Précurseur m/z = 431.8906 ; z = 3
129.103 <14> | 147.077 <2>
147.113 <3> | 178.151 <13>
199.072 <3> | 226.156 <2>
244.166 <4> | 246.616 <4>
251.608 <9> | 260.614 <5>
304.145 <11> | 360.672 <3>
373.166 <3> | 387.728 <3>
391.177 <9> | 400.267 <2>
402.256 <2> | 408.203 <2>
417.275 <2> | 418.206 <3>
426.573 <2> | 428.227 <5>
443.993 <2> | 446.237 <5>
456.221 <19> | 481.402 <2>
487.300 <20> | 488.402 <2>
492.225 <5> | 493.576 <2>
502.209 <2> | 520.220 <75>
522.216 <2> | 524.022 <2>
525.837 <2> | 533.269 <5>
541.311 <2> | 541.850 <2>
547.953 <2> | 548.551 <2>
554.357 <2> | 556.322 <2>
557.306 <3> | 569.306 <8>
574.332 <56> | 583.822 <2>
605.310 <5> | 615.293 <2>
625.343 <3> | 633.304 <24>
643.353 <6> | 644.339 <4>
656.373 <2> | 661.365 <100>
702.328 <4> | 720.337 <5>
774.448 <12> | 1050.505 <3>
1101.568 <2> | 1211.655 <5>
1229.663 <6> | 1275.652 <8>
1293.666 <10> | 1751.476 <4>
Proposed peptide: RM[+15.9949]SELSSSRPK
Assignment confidence: high, 99%
Elemental formula: C51H92N18O19S
Calculated monoisotopic mass: 1292.6507 Da
Precursor mass error: -0.6 ppm
Explained intensity: 82%
Backbone bonds with an ion: 9 of 10
Source protein: Helicase-like transcription factor (HLTF, Q14527)
Protein's organism: Homo sapiens
Order taken from the database: R1-M2
Annotated peaks: y(1)-H2O 129.103 | y(1) 147.113 | y(2)-H2O 226.156 | y(2) 244.166 | b(4)-H2O(2+) 251.608 | b(4)(2+) 260.614 | b(2) 304.145 | b(6)(2+) 360.672 | b(3)-H2O 373.166 | y(7)(2+) 387.728 | b(3) 391.177 | y(3) 400.267 | internal SSSR 418.206 | internal SSRP 428.227 | b(4)-CH4SO 456.221 | y(4) 487.300 | a(4) 492.225 | b(4)-H2O 502.209 | b(4) 520.220 | y(5)-H2O 556.322 | y(5)-NH3 557.306 | b(5)-CH4SO 569.306 | y(5) 574.332 | a(5) 605.310 | b(5)-H2O 615.293 | b(5) 633.304 | y(6)-H2O 643.353 | y(6)-NH3 644.339 | y(6) 661.365 | b(6)-H2O 702.328 | b(6) 720.337 | y(7) 774.448 | b(9) 1050.505 | parent 1293.666

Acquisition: The sample is from Homo sapiens. The sample: strain: ECN90 beta-cell line; material: pancreatic beta cells; treatment: interferon-alpha; fraction: even HPLC fractions pool. Protease treatment was omitted before the peptides were measured. Acquired on Q Exactive HF.